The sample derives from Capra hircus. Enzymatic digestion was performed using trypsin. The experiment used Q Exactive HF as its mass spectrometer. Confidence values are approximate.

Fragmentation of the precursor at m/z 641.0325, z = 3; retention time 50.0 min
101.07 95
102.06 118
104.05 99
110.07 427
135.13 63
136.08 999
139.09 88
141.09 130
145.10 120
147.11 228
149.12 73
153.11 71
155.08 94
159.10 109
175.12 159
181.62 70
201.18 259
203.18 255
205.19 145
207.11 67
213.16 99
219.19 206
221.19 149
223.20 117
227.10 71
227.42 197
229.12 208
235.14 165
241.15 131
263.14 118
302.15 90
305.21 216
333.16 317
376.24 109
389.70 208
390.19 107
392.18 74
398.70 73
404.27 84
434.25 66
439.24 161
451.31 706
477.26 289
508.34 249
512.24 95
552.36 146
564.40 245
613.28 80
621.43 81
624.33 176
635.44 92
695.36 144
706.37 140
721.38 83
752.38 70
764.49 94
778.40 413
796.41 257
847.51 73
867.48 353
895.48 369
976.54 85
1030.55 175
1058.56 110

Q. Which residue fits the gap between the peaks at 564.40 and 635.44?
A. The spacing comes out at 71.04. That corresponds to alanine (A), residue mass 71.04.

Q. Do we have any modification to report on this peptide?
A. Yes. On the peptide: an iTRAQ 8-plex tag on the N-terminus, carbamidomethylation on D1 and an iTRAQ 8-plex tag on K11.

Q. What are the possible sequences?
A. [iTRAQ8plex]-D[Carbamidomethyl]FATVYVEAIK[iTRAQ8plex]
Match confidence: 0.90

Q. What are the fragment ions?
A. imm(E) at 102.06, imm(Y) at 136.08, cleaved tag at 305.21, y1+ at 451.31, b1+ at 477.26, y2+ at 564.40, b2+ at 624.33, y3+ at 635.44, b3+ at 695.36, y4+ at 764.49, b4-H2O+ at 778.40, b4+ at 796.41, b5+ at 895.48, a6+ at 1030.55, b6+ at 1058.56

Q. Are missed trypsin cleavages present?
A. The peptide contains none.